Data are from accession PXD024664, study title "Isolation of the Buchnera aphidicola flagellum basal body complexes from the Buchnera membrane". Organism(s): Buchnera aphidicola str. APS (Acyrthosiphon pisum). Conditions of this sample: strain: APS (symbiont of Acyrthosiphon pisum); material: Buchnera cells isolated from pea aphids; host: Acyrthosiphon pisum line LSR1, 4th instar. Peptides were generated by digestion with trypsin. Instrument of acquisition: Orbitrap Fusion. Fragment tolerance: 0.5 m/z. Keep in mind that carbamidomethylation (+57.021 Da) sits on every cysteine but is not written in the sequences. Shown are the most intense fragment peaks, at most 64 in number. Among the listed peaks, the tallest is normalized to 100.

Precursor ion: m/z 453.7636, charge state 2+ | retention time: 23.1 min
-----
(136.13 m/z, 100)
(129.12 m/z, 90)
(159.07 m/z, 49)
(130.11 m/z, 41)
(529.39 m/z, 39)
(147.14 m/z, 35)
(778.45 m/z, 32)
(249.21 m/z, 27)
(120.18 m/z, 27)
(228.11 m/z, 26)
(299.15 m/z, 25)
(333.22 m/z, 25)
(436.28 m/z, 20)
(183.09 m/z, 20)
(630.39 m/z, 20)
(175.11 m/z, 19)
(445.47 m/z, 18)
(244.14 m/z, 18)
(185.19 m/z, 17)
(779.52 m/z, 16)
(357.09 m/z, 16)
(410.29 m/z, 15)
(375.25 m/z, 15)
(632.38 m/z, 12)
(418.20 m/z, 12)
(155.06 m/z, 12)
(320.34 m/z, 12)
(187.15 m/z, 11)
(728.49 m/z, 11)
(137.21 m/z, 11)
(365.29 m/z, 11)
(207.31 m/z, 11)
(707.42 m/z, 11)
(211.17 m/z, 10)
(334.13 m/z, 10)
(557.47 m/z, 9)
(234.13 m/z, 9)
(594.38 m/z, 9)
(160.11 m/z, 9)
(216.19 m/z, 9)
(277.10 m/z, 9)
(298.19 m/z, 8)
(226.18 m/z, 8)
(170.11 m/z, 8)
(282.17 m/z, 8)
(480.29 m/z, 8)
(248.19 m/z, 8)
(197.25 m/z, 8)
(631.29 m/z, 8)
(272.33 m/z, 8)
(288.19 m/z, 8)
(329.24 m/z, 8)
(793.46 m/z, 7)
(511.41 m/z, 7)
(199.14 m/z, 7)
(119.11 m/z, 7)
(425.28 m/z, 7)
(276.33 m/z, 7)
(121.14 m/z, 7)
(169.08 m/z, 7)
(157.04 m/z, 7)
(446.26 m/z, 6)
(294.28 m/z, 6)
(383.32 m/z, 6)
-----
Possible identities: {"KALNFWK": "99%"}
PTMs: none
Elemental formula: C45H67N11O9
Calculated monoisotopic mass: 905.5123 Da
Residues whose order the peaks leave open: none
Assigned peaks: y1 +K at 147.14, y2 +W at 333.22, y3 +F at 480.29, y4 +N at 594.38, y5 +L at 707.42, y6 +A at 778.45, y1-18 at 129.12, b2-17 at 183.09, b4-17 at 410.29, imm(F) at 120.18, imm(W) at 159.07, y6 isotope at 779.52